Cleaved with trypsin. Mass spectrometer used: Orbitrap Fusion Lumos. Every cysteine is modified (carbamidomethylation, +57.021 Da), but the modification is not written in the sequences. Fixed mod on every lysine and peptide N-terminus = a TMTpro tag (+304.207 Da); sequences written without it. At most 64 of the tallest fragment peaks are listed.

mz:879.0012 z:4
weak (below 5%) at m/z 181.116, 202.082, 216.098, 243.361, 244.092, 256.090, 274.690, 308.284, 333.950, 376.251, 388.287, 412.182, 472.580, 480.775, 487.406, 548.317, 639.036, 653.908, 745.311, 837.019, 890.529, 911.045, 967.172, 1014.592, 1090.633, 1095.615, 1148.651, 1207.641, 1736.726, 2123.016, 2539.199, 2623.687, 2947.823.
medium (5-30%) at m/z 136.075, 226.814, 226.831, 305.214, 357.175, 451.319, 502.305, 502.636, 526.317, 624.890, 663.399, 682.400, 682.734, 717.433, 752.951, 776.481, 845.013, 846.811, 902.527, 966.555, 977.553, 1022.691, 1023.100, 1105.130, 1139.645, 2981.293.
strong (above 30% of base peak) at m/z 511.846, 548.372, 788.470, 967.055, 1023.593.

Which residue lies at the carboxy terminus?
K, lysine.

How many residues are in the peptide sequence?
Residue count: 24.

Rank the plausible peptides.
ATLKPEGQAALDQLYSQLSNLDPK
Posterior probability: 99%

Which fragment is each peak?
immonium Y 136.075
internal SN 202.082
internal SQ 216.098
internal DQ 244.092
y2²⁺ 274.690
cleaved tag 305.214
internal LDQ 357.175
b1 376.251
internal PEGQ 412.182
y1 451.319
b4²⁺ 511.846
y2 548.372
b6²⁺ 624.890
y3 663.399
b8²⁺ 717.433
b9²⁺ 752.951
y4 776.481
b10²⁺ 788.470
b11²⁺ 845.013
y5 890.529
b12²⁺ 902.527
b13²⁺ 966.555
b13²⁺ isotope 967.055
y6 977.553
b14-NH3²⁺ 1014.592
b4 1022.691
b14²⁺ 1023.100
b14²⁺ isotope 1023.593
y7 1090.633
b15-H2O²⁺ 1095.615

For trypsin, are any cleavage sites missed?
Zero.